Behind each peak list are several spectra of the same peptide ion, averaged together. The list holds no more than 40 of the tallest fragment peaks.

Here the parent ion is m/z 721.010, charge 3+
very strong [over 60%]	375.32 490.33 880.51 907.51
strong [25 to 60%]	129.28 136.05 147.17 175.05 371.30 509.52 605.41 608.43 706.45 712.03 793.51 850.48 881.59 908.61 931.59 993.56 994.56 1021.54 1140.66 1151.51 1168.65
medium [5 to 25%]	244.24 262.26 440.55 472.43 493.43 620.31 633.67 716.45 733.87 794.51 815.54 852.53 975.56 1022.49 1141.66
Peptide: GLLHSDQELFNGGSTDN(+0.98)TVR
Match confidence: 0.99
PTMs: deamidation on N17 | Elemental formula: C90H141N27O35 | Bond coverage: 11 of 19
Identified fragments:
880.51  b8
907.51  y9
375.32  y3
490.33  y4
993.56  b9
175.05  y1
881.59  b8+i
605.41  y5
850.48  y8
706.45  y6
1021.54  y10
793.51  y7
1140.66  b10
908.61  y9+i
1168.65  y11
994.56  b9+i
1022.49  y10+i
975.56  b9-H2O
852.53  a8
472.43  y4-H2O
1141.66  b10+i

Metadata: Sample organism: Zea mays. Peptide fragmentation: HCD. Expect fragment mass errors of up to 0.5 m/z.